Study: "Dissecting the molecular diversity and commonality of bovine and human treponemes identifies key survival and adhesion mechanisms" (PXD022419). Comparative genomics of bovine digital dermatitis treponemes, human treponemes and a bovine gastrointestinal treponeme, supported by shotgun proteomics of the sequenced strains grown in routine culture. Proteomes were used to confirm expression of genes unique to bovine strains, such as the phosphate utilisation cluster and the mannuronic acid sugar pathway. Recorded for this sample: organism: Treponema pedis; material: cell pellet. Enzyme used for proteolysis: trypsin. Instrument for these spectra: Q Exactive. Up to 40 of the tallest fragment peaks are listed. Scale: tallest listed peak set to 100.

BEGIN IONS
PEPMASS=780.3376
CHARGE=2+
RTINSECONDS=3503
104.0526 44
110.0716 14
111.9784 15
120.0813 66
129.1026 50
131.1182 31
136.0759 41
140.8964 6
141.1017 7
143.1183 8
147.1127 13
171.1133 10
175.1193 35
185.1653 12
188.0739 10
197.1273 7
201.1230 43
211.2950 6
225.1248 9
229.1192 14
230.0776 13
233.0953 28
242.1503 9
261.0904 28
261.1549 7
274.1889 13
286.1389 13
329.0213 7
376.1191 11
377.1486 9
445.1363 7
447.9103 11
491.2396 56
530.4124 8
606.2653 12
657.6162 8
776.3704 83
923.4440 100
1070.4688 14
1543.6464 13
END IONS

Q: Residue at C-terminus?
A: R = arginine.

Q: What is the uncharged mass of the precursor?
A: Computed: 1558.661 Da. Method: (m/z − 1.00728) × 2.

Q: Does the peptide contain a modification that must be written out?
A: Modifications to report: none.

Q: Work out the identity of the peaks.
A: imm(M) 104.0526 | imm(F) 120.0813 | internal-GL-CO 143.1183 | internal-GL 171.1133 | y(1) 175.1193 | internal-LD-CO 201.1230 | internal-LD 229.1192 | internal-DN 230.0776 | a(2) 233.0953 | b(2) 261.0904 | internal-GLD 286.1389 | b(3) 376.1191 | internal-DNF 377.1486 | y(4) 491.2396 | y(5) 606.2653 | y(7) 776.3704 | y(8) 923.4440

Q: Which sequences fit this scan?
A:
1) MEDNFFGLDANMR	0.99

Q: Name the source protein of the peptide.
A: DUF306 domain-containing protein (TPE_1464, S6A8J9, Treponema pedis), residues 64 to 76.

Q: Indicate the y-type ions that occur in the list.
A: y1, y4, y5, y7 and y8.

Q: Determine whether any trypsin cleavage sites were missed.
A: There are none.